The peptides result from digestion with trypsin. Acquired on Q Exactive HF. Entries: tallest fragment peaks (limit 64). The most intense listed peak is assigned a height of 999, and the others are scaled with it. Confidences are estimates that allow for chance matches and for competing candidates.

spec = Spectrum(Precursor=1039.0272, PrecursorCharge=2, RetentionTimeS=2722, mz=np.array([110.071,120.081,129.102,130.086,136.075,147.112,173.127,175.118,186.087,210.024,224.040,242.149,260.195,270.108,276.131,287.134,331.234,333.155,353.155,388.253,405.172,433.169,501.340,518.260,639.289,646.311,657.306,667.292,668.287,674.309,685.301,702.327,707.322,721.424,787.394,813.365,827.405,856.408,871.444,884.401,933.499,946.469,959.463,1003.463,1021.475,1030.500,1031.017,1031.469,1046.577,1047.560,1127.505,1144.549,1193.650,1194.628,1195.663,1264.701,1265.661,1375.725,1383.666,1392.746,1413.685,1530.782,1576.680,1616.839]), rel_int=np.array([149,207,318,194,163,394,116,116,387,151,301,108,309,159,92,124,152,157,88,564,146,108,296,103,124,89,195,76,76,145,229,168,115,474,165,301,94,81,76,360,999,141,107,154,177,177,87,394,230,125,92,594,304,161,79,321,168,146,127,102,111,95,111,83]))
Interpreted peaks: 147.112: y1, 260.195: y2, 331.234: y3, 388.253: y4, 501.340: y5, 721.424: y7, 933.499: y9, 1046.577: y10, 1193.650: y11, 1264.701: y12, 1392.746: y13, 1616.839: y15, 186.087: b2, 333.155: b3, 685.301: b6, 813.365: b7, 884.401: b8, 1031.469: b9, 1144.549: b10, 707.322: b13^2, 129.102: y1-18, 130.086: y1-17, 1375.725: y13-17, 667.292: b6-18, 668.287: b6-17, 657.306: a6, 856.408: a8, 1030.500: parent-17^2, 242.149: internal LGA, 270.108: internal PDG, 276.131: internal QF, 353.155: internal QSH, 433.169: internal PDGY, 110.071: immonium H, 120.081: immonium F, 136.075: immonium Y
Candidate peptides:
#1 GQFQSHQAFLPDGYLGALK, probability 99%
Modifications: none
Error: -1.5 ppm
Share of listed intensity explained: 71%
Bond coverage: 15 of 18
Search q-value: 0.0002
Precursor neutral mass: 2076.040 Da